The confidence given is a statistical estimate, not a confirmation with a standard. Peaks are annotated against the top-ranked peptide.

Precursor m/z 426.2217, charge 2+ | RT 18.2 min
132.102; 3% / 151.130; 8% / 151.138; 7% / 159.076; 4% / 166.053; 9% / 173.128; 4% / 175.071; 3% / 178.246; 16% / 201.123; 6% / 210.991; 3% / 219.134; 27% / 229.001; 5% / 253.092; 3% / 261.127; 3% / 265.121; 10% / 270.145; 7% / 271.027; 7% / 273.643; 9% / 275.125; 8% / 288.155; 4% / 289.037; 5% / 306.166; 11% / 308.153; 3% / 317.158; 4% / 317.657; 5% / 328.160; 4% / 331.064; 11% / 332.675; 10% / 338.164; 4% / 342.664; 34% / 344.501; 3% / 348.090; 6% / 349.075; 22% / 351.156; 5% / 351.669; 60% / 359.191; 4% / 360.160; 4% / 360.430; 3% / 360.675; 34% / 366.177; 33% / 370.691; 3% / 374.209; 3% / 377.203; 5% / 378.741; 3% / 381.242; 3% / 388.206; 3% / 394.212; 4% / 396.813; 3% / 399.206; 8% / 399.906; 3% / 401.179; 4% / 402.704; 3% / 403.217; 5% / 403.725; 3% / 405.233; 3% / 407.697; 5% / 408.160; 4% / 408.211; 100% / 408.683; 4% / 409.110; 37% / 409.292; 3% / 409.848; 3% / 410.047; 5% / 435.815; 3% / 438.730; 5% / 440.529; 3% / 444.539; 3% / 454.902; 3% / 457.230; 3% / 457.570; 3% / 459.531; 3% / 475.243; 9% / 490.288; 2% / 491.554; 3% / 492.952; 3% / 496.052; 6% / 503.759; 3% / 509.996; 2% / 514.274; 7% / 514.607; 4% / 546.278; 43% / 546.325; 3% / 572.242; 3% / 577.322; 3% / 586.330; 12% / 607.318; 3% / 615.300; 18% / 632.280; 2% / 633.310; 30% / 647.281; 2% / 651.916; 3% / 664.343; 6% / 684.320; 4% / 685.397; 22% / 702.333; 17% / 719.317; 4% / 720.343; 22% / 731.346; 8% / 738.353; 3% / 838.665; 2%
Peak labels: 132.102 (y1 +L); 219.134 (y2 +S); 306.166 (y3 +S); 377.203 (y4 +A); 490.288 (y5 +L); 577.322 (y6 +S); 275.125 (b2 +HH); 475.243 (b4 +SL); 546.278 (b5 +A); 273.643 (b5²⁺); 633.310 (b6 +S); 317.158 (b6²⁺); 720.343 (b7 +S); 360.675 (b7²⁺); 201.123 (y2-H2O); 288.155 (y3-H2O); 359.191 (y4-H2O); 457.230 (b4-H2O); 615.300 (b6-H2O); 308.153 (b6-H2O²⁺); 702.333 (b7-H2O); 351.669 (b7-H2O²⁺)
Best candidate: HHSLASSL
P(correct): 99%
PTMs: none; Monoisotopic mass: 850.4297 Da; Explained intensity: 36%; Bond coverage: 6 of 7; Organism: Homo sapiens; Residues the ladder does not order: none

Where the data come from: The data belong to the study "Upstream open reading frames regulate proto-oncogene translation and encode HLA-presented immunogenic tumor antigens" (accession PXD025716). The sample is from Homo sapiens. Immunopeptidome study searching for HLA class I ligands derived from upstream open reading frames (uORFs) in malignant and benign tissues to find tumor-associated antigens. This deposit holds only benign CD34-enriched hematopoietic progenitor cells from five donors, each measured in 3 to 5 technical replicate injections. Enzyme field: none; sample not digested. The experiment used CID for fragmentation.